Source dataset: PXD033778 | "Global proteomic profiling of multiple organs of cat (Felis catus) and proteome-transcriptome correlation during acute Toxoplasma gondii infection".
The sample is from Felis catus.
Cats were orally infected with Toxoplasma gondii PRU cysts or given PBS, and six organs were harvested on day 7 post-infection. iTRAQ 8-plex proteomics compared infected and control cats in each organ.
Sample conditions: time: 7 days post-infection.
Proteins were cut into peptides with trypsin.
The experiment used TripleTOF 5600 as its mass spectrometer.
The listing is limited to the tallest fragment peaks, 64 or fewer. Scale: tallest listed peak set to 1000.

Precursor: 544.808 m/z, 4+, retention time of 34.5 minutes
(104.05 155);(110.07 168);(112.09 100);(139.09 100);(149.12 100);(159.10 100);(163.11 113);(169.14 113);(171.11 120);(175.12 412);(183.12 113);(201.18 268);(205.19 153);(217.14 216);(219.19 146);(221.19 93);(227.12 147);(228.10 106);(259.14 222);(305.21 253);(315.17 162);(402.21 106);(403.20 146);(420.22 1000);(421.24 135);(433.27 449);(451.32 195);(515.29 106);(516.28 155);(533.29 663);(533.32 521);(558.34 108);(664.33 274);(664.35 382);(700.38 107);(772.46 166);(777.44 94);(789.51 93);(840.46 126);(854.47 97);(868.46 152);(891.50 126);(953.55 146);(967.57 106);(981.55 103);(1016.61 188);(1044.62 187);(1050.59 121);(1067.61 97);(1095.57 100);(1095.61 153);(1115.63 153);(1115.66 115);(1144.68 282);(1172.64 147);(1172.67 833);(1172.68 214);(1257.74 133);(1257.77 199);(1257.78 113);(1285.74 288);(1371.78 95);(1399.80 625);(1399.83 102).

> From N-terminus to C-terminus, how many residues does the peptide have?
Residues: 18.

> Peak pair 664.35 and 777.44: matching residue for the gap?
For a gap of 113.09, the match is leucine or isoleucine (L/I), with residue mass 113.08.

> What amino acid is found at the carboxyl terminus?
Arginine [R].

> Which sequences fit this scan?
#1 (+304.21)-QISRPSAAGINLMIGSTR - 0.99

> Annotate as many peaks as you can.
{"y4": 420.22, "b9": 1172.67, "b11": 1399.80, "b1": 433.27, "y1": 175.12, "y6": 664.35, "b10": 1285.74, "a9": 1144.68, "y2-NH3": 259.14, "a10": 1257.77, "a7": 1016.61, "b7": 1044.62, "b4-NH3": 772.46, "imm. M": 104.05, "y5-NH3": 516.28, "y4-NH3": 403.20, "int GI": 171.11, "b8": 1115.66, "b8(2+)": 558.34, "y15(3+)": 515.29, "y4-H2O": 402.21, "imm. R-NH3": 112.09, "y7": 777.44}

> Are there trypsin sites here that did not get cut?
Missed cleavages: none.